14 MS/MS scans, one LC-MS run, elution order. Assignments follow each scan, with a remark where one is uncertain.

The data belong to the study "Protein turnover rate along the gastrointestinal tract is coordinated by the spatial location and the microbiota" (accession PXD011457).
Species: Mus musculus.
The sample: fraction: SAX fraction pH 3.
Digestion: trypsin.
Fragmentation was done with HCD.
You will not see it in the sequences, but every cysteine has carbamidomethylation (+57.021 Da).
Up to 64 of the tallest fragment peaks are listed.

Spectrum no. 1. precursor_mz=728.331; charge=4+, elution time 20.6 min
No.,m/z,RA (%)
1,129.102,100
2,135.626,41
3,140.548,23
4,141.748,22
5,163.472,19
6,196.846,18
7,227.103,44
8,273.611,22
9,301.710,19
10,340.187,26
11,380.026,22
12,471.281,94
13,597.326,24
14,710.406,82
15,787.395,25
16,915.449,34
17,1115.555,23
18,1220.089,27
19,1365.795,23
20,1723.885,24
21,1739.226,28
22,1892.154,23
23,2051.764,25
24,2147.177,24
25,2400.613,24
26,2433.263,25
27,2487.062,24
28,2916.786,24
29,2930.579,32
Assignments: 915.449 -> y8, 1115.555 -> y10, 787.395 -> y14++, 129.102 -> y1-H2O
Putative peptide: TKTEEDETSEDANCLALSGHDKTETK at M+1
Assignment confidence: 0.60
Also possible: none of these [0.40]

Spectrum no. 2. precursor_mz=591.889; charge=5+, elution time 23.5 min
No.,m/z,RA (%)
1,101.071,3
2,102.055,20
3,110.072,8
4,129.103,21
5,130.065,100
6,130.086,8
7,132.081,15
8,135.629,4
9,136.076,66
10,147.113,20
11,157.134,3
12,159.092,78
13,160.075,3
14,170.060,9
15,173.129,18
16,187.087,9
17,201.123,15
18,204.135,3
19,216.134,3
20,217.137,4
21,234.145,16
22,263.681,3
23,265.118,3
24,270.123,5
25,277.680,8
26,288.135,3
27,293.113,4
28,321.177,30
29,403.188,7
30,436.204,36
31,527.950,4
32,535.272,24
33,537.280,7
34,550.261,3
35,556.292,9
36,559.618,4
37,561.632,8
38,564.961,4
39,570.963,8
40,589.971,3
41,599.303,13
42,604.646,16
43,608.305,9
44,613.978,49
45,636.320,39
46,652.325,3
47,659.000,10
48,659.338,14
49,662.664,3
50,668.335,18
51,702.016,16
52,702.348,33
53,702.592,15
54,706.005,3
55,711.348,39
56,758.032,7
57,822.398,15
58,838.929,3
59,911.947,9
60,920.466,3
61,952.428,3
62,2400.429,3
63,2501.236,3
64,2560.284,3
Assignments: 147.113 -> y1, 234.145 -> y2, 321.177 -> y3, 436.204 -> y4, 535.272 -> y5, 636.320 -> y6, 822.398 -> y7, 277.680 -> b4++, 537.280 -> b13+++, 570.963 -> b14+++, 920.466 -> b15++, 613.978 -> b15+++, 668.335 -> b16+++, 711.348 -> b17+++, 129.103 -> y1-H2O, 130.086 -> y1-NH3, 216.134 -> y2-H2O, 403.188 -> y7-NH3++, 911.947 -> b15-NH3++, 173.129 -> internal-TV-CO, 201.123 -> internal-TV, 265.118 -> internal-EY-CO, 270.123 -> internal-WT-H2O, 288.135 -> internal-WT, 293.113 -> internal-EY, 101.071 -> Imm-Q, 102.055 -> Imm-E, 110.072 -> Imm-H, 136.076 -> Imm-Y, 159.092 -> Imm-W
Putative peptide: LRQRPYGSHRETQTEYEWTVDSSK at M+2
Assignment confidence: 0.95
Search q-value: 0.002 | Source protein: Desmoplakin (Dsp, E9Q557) | Protein positions: 1954-1977 | Protein's organism: Mus musculus | Order not fixed by the main ion series: L1-R4, P5-Q13

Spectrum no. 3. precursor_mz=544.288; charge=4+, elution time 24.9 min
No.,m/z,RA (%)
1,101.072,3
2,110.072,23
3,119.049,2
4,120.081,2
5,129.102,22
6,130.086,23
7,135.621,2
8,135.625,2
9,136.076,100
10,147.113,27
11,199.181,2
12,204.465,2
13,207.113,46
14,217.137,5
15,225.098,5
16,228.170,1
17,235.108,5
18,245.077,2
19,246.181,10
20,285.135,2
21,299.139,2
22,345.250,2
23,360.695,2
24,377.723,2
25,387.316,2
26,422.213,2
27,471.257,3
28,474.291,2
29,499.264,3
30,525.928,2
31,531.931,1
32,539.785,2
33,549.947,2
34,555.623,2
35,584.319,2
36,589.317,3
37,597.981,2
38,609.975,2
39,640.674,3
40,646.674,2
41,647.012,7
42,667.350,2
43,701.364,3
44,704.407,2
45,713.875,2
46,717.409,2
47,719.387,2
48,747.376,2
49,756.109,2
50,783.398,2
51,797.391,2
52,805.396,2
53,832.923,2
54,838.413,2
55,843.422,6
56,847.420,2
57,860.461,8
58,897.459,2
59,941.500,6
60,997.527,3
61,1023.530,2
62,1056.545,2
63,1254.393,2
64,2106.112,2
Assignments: 147.113 -> y1, 246.181 -> y2, 345.250 -> y3, 474.291 -> y4, 589.317 -> y5, 717.409 -> y6, 941.500 -> y8, 471.257 -> y8++, 539.785 -> y9++, 646.674 -> y16+++, 235.108 -> b2, 747.376 -> b6, 129.102 -> y1-H2O, 130.086 -> y1-NH3, 228.170 -> y2-H2O, 783.398 -> b13-H2O++, 207.113 -> a2, 719.387 -> a6, 225.098 -> internal-HS, 245.077 -> internal-DE, 101.072 -> Imm-Q, 110.072 -> Imm-H, 136.076 -> Imm-Y, 647.012 -> y16+++ isotope
Putative peptide: AYQDRLAYLHSHKDEVVK at M+2
Assignment confidence: 0.99
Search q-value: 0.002 | Source protein: Ras GTPase-activating-like protein IQGAP1 (Iqgap1, Q9JKF1) | Protein positions: 794-811 | Protein's organism: Mus musculus | Order not fixed by the main ion series: A1-Y2, Q3-L6, A7-L9, S11-H12

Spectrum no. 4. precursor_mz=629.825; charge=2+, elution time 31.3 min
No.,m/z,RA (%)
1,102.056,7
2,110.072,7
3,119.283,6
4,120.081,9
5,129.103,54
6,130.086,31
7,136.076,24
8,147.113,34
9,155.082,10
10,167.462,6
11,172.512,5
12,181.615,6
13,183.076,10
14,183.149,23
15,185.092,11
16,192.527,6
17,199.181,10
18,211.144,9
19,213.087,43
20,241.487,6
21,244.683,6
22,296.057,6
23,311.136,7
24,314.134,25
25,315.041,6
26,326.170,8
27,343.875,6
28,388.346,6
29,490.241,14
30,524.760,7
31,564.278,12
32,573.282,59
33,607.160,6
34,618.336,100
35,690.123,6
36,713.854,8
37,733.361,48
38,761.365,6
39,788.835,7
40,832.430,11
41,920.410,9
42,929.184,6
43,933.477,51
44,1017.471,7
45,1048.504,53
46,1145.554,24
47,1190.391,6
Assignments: 147.113 -> y1, 618.336 -> y4, 733.361 -> y5, 832.430 -> y6, 933.477 -> y7, 1048.504 -> y8, 524.760 -> y8++, 1145.554 -> y9, 573.282 -> y9++, 211.144 -> b2, 326.170 -> b3, 129.103 -> y1-H2O, 130.086 -> y1-NH3, 564.278 -> y9-H2O++, 183.149 -> a2, 185.092 -> internal-PD-CO, 213.087 -> internal-PD, 314.134 -> internal-PDT, 102.056 -> Imm-E
Putative peptide: LPDTVDWREK
Assignment confidence: 0.99
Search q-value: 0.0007 | Source protein: Cathepsin S (Ctss, O70370) | Protein positions: 123-132 | Protein's organism: Mus musculus | Order not fixed by the main ion series: W7-E9

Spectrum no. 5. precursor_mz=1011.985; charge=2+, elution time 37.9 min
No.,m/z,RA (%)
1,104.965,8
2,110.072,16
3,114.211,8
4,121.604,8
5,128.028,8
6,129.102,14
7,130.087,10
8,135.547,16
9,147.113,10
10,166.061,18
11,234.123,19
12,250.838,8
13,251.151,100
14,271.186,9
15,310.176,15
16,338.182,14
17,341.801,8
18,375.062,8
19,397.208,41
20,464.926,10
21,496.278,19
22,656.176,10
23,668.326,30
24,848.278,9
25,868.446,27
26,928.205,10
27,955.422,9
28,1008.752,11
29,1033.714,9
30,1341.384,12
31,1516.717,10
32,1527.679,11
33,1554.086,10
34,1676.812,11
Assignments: 147.113 -> y1, 310.176 -> y2, 397.208 -> y3, 496.278 -> y4, 668.326 -> y6, 868.446 -> y8, 251.151 -> b2, 338.182 -> b3, 955.422 -> b10, 1527.679 -> b16, 129.102 -> y1-H2O, 130.087 -> y1-NH3, 110.072 -> Imm-H
Putative peptide: LHSGATDSGETVSIGDVSYK
Assignment confidence: 0.90
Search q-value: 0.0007 | Source protein: von Willebrand factor A domain-containing protein 8 (Vwa8, Q8CC88) | Protein positions: 46-65 | Protein's organism: Mus musculus | Order not fixed by the main ion series: L1-H2, G4-E10, T11-V12, S13-I14, G15-D16

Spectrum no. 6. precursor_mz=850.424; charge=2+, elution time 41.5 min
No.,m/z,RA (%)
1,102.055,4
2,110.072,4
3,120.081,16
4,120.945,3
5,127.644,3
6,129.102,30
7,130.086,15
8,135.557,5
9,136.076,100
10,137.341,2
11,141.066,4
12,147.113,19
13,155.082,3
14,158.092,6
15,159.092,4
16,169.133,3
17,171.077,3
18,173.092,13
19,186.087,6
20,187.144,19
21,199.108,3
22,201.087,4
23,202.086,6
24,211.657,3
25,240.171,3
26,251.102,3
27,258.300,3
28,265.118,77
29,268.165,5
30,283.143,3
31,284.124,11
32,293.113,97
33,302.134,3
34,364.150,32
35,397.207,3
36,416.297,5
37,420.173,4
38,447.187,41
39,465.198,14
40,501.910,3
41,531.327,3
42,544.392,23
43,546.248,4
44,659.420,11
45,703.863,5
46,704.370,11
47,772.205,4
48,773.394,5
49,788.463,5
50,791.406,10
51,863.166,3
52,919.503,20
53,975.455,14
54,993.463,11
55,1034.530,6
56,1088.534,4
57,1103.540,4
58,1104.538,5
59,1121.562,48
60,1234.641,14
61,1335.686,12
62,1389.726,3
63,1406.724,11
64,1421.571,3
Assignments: 147.113 -> y1, 544.392 -> y4, 659.420 -> y5, 788.463 -> y6, 919.503 -> y7, 1034.530 -> y8, 1121.562 -> y9, 1234.641 -> y10, 1335.686 -> y11, 1406.724 -> y12, 703.863 -> y12++, 293.113 -> b2, 364.150 -> b3, 465.198 -> b4, 129.102 -> y1-H2O, 130.086 -> y1-NH3, 1104.538 -> y9-NH3, 447.187 -> b4-H2O, 265.118 -> a2, 155.082 -> internal-AT-H2O, 173.092 -> internal-AT, 201.087 -> internal-EA, 284.124 -> internal-EAT-H2O, 302.134 -> internal-EAT, 102.055 -> Imm-E, 136.076 -> Imm-Y, 704.370 -> y12++ isotope
Putative peptide: YEATISDMEDRLKK at M+1
Assignment confidence: 0.99
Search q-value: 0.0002 | Source protein: Myosin-14 (Myh14, Q6URW6) | Protein positions: 1053-1066 | Protein's organism: Mus musculus | Order not fixed by the main ion series: Y1-E2, R11-K13

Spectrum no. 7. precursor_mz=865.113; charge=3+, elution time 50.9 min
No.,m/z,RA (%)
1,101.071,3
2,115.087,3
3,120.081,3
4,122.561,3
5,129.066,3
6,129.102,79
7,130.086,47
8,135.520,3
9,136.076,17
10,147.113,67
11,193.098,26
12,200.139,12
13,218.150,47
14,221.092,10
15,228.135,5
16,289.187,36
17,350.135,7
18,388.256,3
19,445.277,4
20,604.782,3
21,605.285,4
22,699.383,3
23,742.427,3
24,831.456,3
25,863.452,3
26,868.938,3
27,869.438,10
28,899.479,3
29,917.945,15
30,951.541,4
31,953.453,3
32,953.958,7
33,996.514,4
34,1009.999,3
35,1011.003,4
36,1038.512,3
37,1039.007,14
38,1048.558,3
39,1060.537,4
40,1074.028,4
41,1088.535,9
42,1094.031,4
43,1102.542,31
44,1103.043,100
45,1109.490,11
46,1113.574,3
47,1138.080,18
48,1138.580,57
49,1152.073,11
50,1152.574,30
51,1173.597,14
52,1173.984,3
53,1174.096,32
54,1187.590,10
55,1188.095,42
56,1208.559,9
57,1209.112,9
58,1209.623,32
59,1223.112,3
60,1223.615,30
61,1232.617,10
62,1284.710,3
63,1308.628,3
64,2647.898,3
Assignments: 147.113 -> y1, 218.150 -> y2, 289.187 -> y3, 388.256 -> y4, 445.277 -> y5, 1284.710 -> y14, 221.092 -> b2, 350.135 -> b3, 1109.490 -> b9, 1208.559 -> b10, 604.782 -> b10++, 917.945 -> b16++, 953.453 -> b17++, 1009.999 -> b18++, 1038.512 -> b19++, 1074.028 -> b20++, 1102.542 -> b21++, 1152.073 -> b22++, 1187.590 -> b23++, 1223.112 -> b24++, 129.102 -> y1-H2O, 130.086 -> y1-NH3, 200.139 -> y2-H2O, 1048.558 -> y21-NH3++, 1094.031 -> b21-NH3++, 193.098 -> a2, 228.135 -> internal-VGA, 101.071 -> Imm-Q, 136.076 -> Imm-Y, 605.285 -> b10++ isotope, 953.958 -> b17++ isotope, 1039.007 -> b19++ isotope, 1103.043 -> b21++ isotope, 1152.574 -> b22++ isotope, 1188.095 -> b23++ isotope, 1223.615 -> b24++ isotope
Putative peptide: GYEEPDRYVVVGAQRDALGAGVAAK at M+2
Assignment confidence: 0.99
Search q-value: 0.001 | Source protein: Transferrin receptor protein 1 (Tfrc, Q62351) | Protein positions: 397-421 | Protein's organism: Mus musculus | Order not fixed by the main ion series: G1-Y2, E4-V9, G12-D16

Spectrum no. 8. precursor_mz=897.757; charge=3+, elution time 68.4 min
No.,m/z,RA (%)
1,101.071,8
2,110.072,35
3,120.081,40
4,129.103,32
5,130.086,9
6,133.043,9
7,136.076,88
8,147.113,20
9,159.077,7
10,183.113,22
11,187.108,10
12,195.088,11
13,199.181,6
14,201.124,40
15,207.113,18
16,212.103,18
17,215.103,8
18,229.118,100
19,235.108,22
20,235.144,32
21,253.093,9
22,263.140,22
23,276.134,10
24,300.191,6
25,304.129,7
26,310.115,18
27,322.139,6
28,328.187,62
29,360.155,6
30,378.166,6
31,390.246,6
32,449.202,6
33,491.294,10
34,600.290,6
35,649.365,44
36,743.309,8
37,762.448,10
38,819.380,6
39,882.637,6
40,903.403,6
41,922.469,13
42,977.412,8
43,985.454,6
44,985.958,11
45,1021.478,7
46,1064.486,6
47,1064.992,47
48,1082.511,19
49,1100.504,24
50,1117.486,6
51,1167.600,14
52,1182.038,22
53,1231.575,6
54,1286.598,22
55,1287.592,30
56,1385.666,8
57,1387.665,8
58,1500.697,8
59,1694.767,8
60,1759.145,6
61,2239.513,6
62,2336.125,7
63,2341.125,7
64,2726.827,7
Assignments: 147.113 -> y1, 390.246 -> y3, 491.294 -> y4, 649.365 -> y6, 762.448 -> y7, 1082.511 -> y9, 1286.598 -> y11, 1385.666 -> y12, 1500.697 -> y13, 819.380 -> y14++, 1694.767 -> y15, 1064.992 -> y19++, 1100.504 -> y20++, 1182.038 -> y21++, 1231.575 -> y22++, 229.118 -> b2, 328.187 -> b3, 129.103 -> y1-H2O, 130.086 -> y1-NH3, 903.403 -> y16-H2O++, 201.124 -> a2, 300.191 -> a3, 159.077 -> internal-AS, 187.108 -> internal-DV-CO, 195.088 -> internal-GH, 207.113 -> internal-YA-CO, 215.103 -> internal-DV, 235.108 -> internal-YA, 235.144 -> internal-VY-CO, 253.093 -> internal-HD, 263.140 -> internal-VY, 304.129 -> internal-YAS-H2O, 310.115 -> internal-GHD, 322.139 -> internal-YAS, 378.166 -> internal-DVY, 449.202 -> internal-DVYA, 110.072 -> Imm-H, 120.081 -> Imm-F, 133.043 -> Imm-C(cam), 136.076 -> Imm-Y, 1287.592 -> y11 isotope
Putative peptide: LDVYASAFQ(+0.98)GHDVGFCCLGTTRSK at M+1
Assignment confidence: 0.70
Also possible: LDVYASAFQGHDVGFCCLGTTRSK at M+2 [0.15]
Source protein: Protein HTATIP2 (Htatip2, Q9Z2G9) | Protein positions: 75-98 | Protein's organism: Mus musculus

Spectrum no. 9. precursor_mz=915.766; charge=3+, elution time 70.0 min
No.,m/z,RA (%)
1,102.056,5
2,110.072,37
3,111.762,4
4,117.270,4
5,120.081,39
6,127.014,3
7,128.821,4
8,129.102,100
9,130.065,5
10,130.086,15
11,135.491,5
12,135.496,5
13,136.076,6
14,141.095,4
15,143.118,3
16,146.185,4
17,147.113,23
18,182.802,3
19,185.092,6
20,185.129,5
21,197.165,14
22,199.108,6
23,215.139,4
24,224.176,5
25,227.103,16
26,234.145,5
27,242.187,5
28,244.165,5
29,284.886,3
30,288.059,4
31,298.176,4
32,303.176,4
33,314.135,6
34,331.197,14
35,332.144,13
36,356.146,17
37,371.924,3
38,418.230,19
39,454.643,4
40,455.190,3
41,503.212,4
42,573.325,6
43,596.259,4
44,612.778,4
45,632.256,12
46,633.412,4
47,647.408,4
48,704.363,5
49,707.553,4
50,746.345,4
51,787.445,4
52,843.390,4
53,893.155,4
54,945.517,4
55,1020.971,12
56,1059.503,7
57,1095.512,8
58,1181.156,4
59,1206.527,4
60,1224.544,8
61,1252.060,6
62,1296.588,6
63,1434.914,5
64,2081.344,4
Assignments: 147.113 -> y1, 234.145 -> y2, 331.197 -> y3, 418.230 -> y4, 1095.512 -> y10, 1224.544 -> y11, 612.778 -> y11++, 242.187 -> b2, 573.325 -> b5, 704.363 -> b6, 1059.503 -> b9, 129.102 -> y1-H2O, 130.086 -> y1-NH3, 224.176 -> b2-H2O, 314.135 -> internal-TTE-H2O, 332.144 -> internal-TTE, 356.146 -> internal-PEE, 503.212 -> internal-PEEF, 632.256 -> internal-PEEFE, 102.056 -> Imm-E, 120.081 -> Imm-F
Putative peptide: KLTTEMPEEFEIAESMSRTDSPSK at M+2
Assignment confidence: 0.90
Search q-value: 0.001 | Source protein: Tight junction protein ZO-3 (Tjp3, Q9QXY1) | Protein positions: 627-650 | Protein's organism: Mus musculus | Order not fixed by the main ion series: K1-L2, T3-E5, P7-E9, F10-A13, S15-D20

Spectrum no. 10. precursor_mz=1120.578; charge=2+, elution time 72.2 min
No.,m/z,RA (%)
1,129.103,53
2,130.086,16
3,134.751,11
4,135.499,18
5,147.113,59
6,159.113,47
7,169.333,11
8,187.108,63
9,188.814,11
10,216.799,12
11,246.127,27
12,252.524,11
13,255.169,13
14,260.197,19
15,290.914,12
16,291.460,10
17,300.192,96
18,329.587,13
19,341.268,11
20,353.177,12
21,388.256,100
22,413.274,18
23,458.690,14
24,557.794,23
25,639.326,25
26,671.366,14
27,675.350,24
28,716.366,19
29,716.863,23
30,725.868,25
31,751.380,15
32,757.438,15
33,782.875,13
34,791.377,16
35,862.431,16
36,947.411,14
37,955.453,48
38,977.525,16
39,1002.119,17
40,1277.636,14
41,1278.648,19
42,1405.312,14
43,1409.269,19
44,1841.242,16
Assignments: 147.113 -> y1, 260.197 -> y2, 388.256 -> y4, 187.108 -> b2, 300.192 -> b3, 413.274 -> b4, 757.438 -> b7, 977.525 -> b9, 557.794 -> b10++, 1277.636 -> b11, 639.326 -> b11++, 129.103 -> y1-H2O, 130.086 -> y1-NH3, 716.366 -> b13-H2O++, 159.113 -> a2, 716.863 -> b13-H2O++ isotope, 1278.648 -> b11 isotope
Putative peptide: SVLIMGRGYHYATCLEGALK at M+1
Assignment confidence: 0.99
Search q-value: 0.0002 | Source protein: Glutamine--fructose-6-phosphate aminotransferase [isomerizing] 1 (Gfpt1, P47856) | Protein positions: 555-574 | Protein's organism: Mus musculus | Order not fixed by the main ion series: S1-V2, M5-R7, G8-Y9, A12-E16, G17-A18

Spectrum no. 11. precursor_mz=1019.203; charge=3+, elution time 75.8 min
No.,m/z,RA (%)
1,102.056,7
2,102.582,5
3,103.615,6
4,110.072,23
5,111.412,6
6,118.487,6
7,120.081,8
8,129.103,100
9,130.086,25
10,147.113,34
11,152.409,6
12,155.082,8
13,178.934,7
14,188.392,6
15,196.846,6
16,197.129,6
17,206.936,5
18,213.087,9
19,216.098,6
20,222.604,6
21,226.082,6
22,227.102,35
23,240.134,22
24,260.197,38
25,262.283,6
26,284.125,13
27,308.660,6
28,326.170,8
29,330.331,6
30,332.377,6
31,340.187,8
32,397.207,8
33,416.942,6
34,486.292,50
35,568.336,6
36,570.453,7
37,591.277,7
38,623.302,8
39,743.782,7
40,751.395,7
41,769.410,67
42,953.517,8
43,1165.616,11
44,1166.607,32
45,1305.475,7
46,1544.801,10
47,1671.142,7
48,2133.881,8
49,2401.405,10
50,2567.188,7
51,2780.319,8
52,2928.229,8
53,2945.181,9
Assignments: 147.113 -> y1, 260.197 -> y2, 486.292 -> y4, 769.410 -> y7, 1165.616 -> y11, 1544.801 -> b13, 129.103 -> y1-H2O, 130.086 -> y1-NH3, 751.395 -> y7-H2O, 226.082 -> b2-H2O, 102.056 -> a1, 216.098 -> a2, 284.125 -> internal-PGE, 326.170 -> internal-PDL, 340.187 -> internal-PEL, 397.207 -> internal-PDLA, 623.302 -> internal-PGEPEL, 120.081 -> Imm-F
Putative peptide: ENNSQVFLRETLISEKPDLAPGEPELK at M+2
Assignment confidence: 0.90
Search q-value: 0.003 | Source protein: Organic solute transporter subunit beta (Slc51b, Q80WK2) | Protein positions: 85-111 | Protein's organism: Mus musculus | Order not fixed by the main ion series: E1-I13, S14-K16, P17-A20, P21-E23, P24-E25

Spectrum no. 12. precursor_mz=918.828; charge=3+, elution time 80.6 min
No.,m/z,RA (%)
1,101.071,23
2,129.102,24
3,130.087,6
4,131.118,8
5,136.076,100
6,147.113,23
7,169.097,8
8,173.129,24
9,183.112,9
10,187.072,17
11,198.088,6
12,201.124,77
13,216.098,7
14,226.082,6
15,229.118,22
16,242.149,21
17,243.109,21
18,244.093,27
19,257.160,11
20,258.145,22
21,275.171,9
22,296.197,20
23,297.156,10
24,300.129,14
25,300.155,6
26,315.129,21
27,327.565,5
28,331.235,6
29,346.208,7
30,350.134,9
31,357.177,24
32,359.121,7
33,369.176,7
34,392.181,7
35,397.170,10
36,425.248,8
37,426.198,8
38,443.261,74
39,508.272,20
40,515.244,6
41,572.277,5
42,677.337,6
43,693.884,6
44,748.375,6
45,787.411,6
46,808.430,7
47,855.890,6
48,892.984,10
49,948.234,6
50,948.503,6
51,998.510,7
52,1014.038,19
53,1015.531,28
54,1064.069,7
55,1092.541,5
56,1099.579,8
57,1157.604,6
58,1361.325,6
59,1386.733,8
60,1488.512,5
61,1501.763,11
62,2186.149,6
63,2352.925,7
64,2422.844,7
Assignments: 147.113 -> y1, 275.171 -> y2, 346.208 -> y3, 443.261 -> y4, 693.884 -> y12++, 1501.763 -> y13, 892.984 -> y16++, 1014.038 -> y18++, 201.124 -> b2, 129.102 -> y1-H2O, 130.087 -> y1-NH3, 257.160 -> y2-H2O, 258.145 -> y2-NH3, 425.248 -> y4-H2O, 948.503 -> y17-NH3++, 183.112 -> b2-H2O, 296.197 -> b3-H2O, 173.129 -> a2, 297.156 -> internal-PAQ, 300.129 -> internal-NQG, 315.129 -> internal-QDA, 357.177 -> internal-LQD, 359.121 -> internal-DQD, 101.071 -> Imm-Q
Putative peptide: LSLQDAVNQGLIDQDMATRLKPAQK at M+1
Assignment confidence: 0.90
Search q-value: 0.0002 | Source protein: Desmoplakin (Dsp, E9Q557) | Protein positions: 2681-2705 | Protein's organism: Mus musculus | Order not fixed by the main ion series: L1-S2, L3-V7, N8-Q9, G10-I12, Q14-K21

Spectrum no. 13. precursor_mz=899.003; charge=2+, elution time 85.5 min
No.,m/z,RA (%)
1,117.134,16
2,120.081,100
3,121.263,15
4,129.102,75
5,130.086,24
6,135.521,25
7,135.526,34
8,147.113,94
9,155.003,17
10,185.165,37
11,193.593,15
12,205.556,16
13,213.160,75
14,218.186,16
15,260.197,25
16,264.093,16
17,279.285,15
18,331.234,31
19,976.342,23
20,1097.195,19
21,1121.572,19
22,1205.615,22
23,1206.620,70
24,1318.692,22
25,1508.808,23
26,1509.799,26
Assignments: 147.113 -> y1, 260.197 -> y2, 331.234 -> y3, 213.160 -> b2, 1205.615 -> b11, 1318.692 -> b12, 129.102 -> y1-H2O, 130.086 -> y1-NH3, 185.165 -> a2, 120.081 -> Imm-F, 1206.620 -> b11 isotope
Putative peptide: VLLSEFRSSGELFAIK at M+1
Assignment confidence: 0.90
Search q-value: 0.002 | Source protein: Serine/threonine-protein kinase N1 (Pkn1, P70268) | Protein positions: 633-648 | Protein's organism: Mus musculus | Order not fixed by the main ion series: V1-L2, L3-E11

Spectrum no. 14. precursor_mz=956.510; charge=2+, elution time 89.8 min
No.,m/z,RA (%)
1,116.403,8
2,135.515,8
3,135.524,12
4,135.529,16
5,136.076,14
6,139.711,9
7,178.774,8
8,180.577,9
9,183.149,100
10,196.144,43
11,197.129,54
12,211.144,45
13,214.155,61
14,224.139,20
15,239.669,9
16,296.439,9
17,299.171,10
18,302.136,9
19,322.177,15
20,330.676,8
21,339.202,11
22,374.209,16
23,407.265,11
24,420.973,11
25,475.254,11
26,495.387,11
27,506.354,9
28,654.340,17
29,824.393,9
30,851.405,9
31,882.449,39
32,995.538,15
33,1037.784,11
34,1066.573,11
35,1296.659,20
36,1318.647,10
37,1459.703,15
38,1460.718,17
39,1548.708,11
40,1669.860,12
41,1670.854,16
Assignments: 654.340 -> y5, 882.449 -> y7, 995.538 -> y8, 1066.573 -> y9, 1296.659 -> y11, 1669.860 -> y14, 339.202 -> b3, 224.139 -> b2-H2O, 322.177 -> b3-NH3, 214.155 -> a2, 302.136 -> internal-TEA, 374.209 -> internal-PIY, 475.254 -> internal-PIYT, 136.076 -> Imm-Y, 1670.854 -> y14 isotope
Putative peptide: QLPIYTEAIVEMYRGK at M+1
Assignment confidence: 0.99
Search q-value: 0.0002 | Source protein: Myosin-14 (Myh14, Q6URW6) | Protein positions: 146-161 | Protein's organism: Mus musculus | Order not fixed by the main ion series: Q1-L2, I4-Y5, T6-E7, V10-E11, M12-K16